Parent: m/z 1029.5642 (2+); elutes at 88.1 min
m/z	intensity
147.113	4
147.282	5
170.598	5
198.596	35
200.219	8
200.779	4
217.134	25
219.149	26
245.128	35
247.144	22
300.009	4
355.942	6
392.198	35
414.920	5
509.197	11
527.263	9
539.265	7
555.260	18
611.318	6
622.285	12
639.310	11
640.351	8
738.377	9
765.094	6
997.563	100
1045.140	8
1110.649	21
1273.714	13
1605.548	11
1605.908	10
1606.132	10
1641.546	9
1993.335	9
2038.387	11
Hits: {"FVFPFFYLPAENNIVIK": "90%"}
Modifications: none
Elemental formula: C105H148N20O23
Theoretical neutral mass: 2057.1026 Da
Intensity explained: 50%
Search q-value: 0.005
Order not fixed by the main ion series: F1-V2, F3-F6, P9-I16
Peak labels: 147.11 (y1) | 219.15 (a2) | 247.14 (b2) | 392.20 (int. FPF) | 539.27 (int. FPFF) | 555.26 (int. PFFY) | 639.31 (int. PAENNI) | 997.56 (y9) | 1110.65 (y10) | 1273.71 (y11)

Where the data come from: Species sampled: Schistosoma mansoni. Recorded for this sample: material: esophageal fragment; time: adult, 45 days after mouse infection. Digestion of the proteins employed trypsin.